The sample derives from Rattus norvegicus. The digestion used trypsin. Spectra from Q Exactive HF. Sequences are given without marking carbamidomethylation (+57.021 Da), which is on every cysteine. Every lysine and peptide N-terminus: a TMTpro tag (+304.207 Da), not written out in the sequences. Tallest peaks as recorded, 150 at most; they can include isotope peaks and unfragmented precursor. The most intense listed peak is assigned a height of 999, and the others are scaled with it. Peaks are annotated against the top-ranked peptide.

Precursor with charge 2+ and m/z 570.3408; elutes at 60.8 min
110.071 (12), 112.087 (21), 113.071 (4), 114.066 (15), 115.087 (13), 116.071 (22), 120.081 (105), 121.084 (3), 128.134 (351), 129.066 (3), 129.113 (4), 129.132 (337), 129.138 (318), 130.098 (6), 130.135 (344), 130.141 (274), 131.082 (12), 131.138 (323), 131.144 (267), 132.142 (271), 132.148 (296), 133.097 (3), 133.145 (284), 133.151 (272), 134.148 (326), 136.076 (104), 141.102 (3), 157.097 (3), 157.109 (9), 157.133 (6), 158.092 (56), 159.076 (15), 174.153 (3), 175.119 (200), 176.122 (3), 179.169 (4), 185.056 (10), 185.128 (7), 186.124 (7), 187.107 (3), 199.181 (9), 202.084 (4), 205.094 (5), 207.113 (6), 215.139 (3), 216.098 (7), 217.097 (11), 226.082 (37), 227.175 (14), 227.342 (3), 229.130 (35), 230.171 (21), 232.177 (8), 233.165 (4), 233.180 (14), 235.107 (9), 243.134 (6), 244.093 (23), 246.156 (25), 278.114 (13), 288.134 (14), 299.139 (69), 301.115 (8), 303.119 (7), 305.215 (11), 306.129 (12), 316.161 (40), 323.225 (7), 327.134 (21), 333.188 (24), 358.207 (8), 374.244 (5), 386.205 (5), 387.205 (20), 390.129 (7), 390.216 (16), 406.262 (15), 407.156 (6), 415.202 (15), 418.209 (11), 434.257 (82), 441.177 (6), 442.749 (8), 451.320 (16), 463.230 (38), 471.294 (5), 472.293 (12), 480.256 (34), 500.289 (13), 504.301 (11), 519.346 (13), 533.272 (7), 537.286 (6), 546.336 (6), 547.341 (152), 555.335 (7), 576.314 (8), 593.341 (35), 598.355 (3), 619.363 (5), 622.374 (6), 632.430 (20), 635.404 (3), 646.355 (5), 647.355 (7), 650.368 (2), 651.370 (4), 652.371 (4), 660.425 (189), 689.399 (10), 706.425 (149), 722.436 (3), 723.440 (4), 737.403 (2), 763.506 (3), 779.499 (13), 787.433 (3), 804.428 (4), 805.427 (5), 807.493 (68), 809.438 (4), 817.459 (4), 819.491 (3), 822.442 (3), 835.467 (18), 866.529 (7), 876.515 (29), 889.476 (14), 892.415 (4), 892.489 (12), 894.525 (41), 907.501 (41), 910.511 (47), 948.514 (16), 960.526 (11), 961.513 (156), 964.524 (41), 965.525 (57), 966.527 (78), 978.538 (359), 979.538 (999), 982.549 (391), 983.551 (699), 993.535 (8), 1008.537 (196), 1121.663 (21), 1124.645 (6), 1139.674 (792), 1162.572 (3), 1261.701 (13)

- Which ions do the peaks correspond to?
  y1 at 175.119 | y2 at 246.156 | y3 at 333.188 | y4 at 480.256 | y5 at 593.341 | y6 at 706.425 | b1 at 434.257 | b2 at 547.341 | b3 at 660.425 | b4 at 807.493 | b5 at 894.525 | y1-H2O at 157.109 | y1-NH3 at 158.092 | y2-NH3 at 229.130 | y3-NH3 at 316.161 | y4-NH3 at 463.230 | y5-NH3 at 576.314 | y6-NH3 at 689.399 | b5-H2O at 876.515 | a1 at 406.262 | a2 at 519.346 | a3 at 632.430 | a4 at 779.499 | a5 at 866.529 | precursor at 1139.674 | internal LIF at 374.244 | imm(R-NH3) at 112.087 | imm(F) at 120.081 | imm(R) at 129.113 | tag ion at 305.215 | reporter ion at 128.134 | reporter ion at 129.132 | reporter ion at 129.138 | reporter ion at 130.135 | reporter ion at 130.141 | reporter ion at 131.138 | reporter ion at 131.144 | reporter ion at 132.142 | reporter ion at 132.148 | reporter ion at 133.145 | reporter ion at 133.151 | reporter ion at 134.148 | imm(F) iso1 at 121.084 | y1 iso1 at 176.122

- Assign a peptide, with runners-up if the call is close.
  ELIFSAR
Assignment confidence: 0.99

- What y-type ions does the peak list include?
  y1, y2, y3, y4, y5 and y6.

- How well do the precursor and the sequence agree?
  That is an error of 0.0 ppm, since the calculated m/z is 570.3408.

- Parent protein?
  Methylglutaconyl-CoA hydratase, mitochondrial (Auh, F1LU71), residues 211 to 217.